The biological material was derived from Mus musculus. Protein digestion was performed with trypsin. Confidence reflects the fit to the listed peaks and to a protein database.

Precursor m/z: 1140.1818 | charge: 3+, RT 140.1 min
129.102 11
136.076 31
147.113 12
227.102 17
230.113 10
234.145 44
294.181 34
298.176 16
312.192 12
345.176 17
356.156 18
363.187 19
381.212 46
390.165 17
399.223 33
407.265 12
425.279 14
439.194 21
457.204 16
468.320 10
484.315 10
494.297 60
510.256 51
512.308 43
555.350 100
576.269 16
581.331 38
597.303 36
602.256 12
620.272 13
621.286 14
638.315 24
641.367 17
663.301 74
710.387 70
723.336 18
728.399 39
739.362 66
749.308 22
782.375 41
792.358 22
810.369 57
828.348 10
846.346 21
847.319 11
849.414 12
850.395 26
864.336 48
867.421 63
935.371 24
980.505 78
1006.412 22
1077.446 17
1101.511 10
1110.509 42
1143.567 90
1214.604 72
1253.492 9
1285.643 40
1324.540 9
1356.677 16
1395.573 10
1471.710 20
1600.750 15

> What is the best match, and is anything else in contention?
SPLTIC(+47.98)FPEYPGSNTYEDAAAYIQTQFESK [probable, 90%]

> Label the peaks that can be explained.
1143.567 y9 | 980.505 y8 | 663.301 b6 | 1214.604 y10 | 739.362 y6 | 867.421 y7 | 494.297 b5-H2O | 810.369 b7 | 510.256 y4 | 381.212 b4-H2O | 234.145 y2 | 512.308 b5 | 1110.509 y20++ | 782.375 a7 | 1285.643 y11 | 294.181 internal PLT-H2O | 399.223 b4 | 136.076 immonium Y | 850.395 y7-NH3 | 638.315 y5 | 792.358 b7-H2O | 1471.710 y13 | 363.187 y3 | 723.336 internal PLTIC(+47.98)F | 356.156 internal PGSN | 227.102 internal PE | 390.165 internal PEY | 345.176 y3-H2O | 457.204 internal PGSNT | 576.269 internal PLTIC(+47.98) | 1356.677 y12 | 298.176 b3 | 1600.750 y14 | 425.279 internal PLTI | 621.286 y5-NH3 | 620.272 internal PGSNTY | 147.113 y1 | 312.192 internal PLT | 849.414 y7-H2O | 129.102 y1-H2O | 230.113 internal QT | 484.315 a5 | 1101.511 y20-H2O++

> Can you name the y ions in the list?
y1, y2, y3, y4, y5, y6, y7, y8, y9, y10, y11, y12, y13, y14 and y20.

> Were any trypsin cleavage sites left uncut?
It has none.

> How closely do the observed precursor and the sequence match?
The m/z should be 1140.1818 in theory, so the error is 0.0 ppm.

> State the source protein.
Guanine nucleotide-binding protein G(o) subunit alpha (Gnao1, P18872), residues 282 to 311.